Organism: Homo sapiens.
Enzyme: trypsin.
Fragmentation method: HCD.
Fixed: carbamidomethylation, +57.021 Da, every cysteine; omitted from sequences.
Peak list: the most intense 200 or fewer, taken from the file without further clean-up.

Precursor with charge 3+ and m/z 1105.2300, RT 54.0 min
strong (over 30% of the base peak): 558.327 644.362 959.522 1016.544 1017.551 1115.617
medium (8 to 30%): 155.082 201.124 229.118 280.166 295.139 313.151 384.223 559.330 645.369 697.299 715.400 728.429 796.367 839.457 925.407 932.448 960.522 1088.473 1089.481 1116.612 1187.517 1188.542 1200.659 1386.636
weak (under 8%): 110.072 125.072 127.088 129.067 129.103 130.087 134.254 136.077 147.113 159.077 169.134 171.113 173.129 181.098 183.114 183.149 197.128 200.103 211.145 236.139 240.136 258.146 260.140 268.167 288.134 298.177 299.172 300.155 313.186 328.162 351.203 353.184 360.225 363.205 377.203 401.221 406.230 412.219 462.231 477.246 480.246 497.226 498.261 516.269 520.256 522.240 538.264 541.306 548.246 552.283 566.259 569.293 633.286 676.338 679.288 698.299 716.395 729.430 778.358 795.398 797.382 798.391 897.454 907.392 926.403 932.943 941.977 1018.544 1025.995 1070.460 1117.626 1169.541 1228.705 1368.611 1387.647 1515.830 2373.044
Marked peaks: 147.113 y1, 377.203 y3, 644.362 y6, 715.400 y7, 959.522 y9, 1016.544 y10, 1115.617 y11, 1228.705 y12, 1515.830 y14, 566.259 b5, 697.299 b6, 796.367 b7, 925.407 b8, 1088.473 b9, 1386.636 b12, 129.103 y1-H2O, 130.087 y1-NH3, 258.146 y2-H2O, 548.246 b5-H2O, 679.288 b6-H2O, 778.358 b7-H2O, 907.392 b8-H2O, 1070.460 b9-H2O, 1169.541 b10-H2O, 538.264 a5, 127.088 internal GP-CO, 155.082 internal GP, 169.134 internal PV-CO, 171.113 internal VA, 173.129 internal VT-CO, 183.114 internal VT-H2O, 197.128 internal PV, 200.103 internal AQ, 201.124 internal VT, 229.118 internal LD, 260.140 internal TW-CO, 268.167 internal PGI, 280.166 internal TPV-H2O, 288.134 internal TW, 295.139 internal NTP-H2O, 298.177 internal TPV, 299.172 internal VAQ, 300.155 internal ALD, 313.151 internal NTP, 401.221 internal TWL, 412.219 internal NTPV, 110.072 imm. H, 136.077 imm. Y, 645.369 y6 M+1, 698.299 b6 M+1, 926.403 b8 M+1, 960.522 y9 M+1, 1017.551 y10 M+1, 1089.481 b9 M+1, 1116.612 y11 M+1, 1387.647 b12 M+1
Best hit: EALDHMVEYVAQNTPVTWLVGPFAPGITEK picked at isotope +1
Chance of being right: 90%
Other contenders: none
Matched intensity: 66% | Backbone bonds with an ion: 15 of 29 | Protein's organism: Homo sapiens | Order not fixed by the main ion series: E1-H5, V10-Q12, N13-V16, T17-W18, P22-F23, P25-I27, T28-E29